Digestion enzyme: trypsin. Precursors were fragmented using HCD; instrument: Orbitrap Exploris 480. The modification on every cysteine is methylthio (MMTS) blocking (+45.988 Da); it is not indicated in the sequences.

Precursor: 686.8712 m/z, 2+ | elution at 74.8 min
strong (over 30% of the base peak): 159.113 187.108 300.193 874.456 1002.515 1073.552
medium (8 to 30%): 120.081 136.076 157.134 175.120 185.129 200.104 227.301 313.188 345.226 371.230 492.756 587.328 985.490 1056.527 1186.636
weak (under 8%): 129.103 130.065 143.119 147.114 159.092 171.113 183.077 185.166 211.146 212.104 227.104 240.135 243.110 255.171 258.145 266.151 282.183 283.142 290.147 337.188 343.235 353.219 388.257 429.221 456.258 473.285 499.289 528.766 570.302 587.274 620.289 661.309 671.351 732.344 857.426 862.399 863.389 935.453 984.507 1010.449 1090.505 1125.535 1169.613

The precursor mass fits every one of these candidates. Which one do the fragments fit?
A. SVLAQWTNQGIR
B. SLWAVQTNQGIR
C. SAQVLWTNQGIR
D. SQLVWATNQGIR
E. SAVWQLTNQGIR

Candidate A. Looking at matched b and y ions, we get 12 for A, 4 for B, 6 for C, 4 for D and 5 for E.

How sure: 0.99
Fragment matches:
ion	m/z
y7	874.456
y9	1073.552
b2	187.108
y8	1002.515
a2	159.113
b3	300.193
y10	1186.636
y5	587.328
y8-NH3	985.490
y1	175.120
internal LA	185.129
y8-H2O++	492.756
b4	371.230
internal AQ	200.104
internal LAQ	313.188
internal LA-CO	157.134
y3	345.226
y9-NH3	1056.527
y7-NH3	857.426
y4	473.285
internal GI-CO	143.119
y8-H2O	984.507
imm W	159.092
b3-H2O	282.183
y10-NH3	1169.613
y6-NH3	671.351
a4	343.235
b4-H2O	353.219
y5-NH3	570.302
internal GI	171.113
y9-NH3++	528.766
internal NQ	243.110
y4-NH3	456.258
y7-NH3++	429.221
b5	499.289